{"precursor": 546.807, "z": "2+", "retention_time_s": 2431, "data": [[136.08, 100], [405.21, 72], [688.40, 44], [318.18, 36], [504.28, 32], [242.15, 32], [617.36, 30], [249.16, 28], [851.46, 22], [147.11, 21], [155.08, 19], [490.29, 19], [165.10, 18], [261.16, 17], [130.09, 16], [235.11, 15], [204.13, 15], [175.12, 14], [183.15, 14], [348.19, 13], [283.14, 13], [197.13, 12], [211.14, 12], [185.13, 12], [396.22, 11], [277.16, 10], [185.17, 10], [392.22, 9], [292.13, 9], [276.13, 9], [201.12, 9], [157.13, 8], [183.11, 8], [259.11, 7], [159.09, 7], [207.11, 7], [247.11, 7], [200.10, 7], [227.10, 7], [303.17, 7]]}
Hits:
#1 GALYALVSGGGK | 0.99
Elemental formula: C49H81N13O15
Calculated monoisotopic mass: 1091.5975 Da
Bonds covered: 9 of 11
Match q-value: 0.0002
Protein match: Granzyme K (GZMK, F6UJH8)
Residues: 222-233
Precursor neutral mass: 1091.599 Da
Identified fragments: 130.09 [y1-NH3], 136.08 [Imm-Y], 147.11 [y1], 157.13 [AL-CO internal], 185.13 [AL internal], 204.13 [y2], 207.11 [YA-CO internal], 235.11 [YA internal], 242.15 [b3], 249.16 [LY-CO internal], 259.11 [SGGG internal], 261.16 [y3], 277.16 [LY internal], 318.18 [y4], 348.19 [ALY internal], 405.21 [b4], 504.28 [y6], 617.36 [y7], 688.40 [b7], 851.46 [y9]

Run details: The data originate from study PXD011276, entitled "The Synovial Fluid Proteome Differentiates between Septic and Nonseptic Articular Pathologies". Taxonomy: Equus caballus. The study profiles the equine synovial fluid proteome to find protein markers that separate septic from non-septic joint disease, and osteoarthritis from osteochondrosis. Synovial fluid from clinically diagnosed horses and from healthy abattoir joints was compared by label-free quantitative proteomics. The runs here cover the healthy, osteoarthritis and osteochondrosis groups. Recorded for this sample: material: synovial fluid; health: healthy; collection: post mortem, abattoir; extract: ProteoMiner low-abundance protein enrichment, on-bead tryptic digest. Digested with trypsin. Acquisition was done on Q Exactive.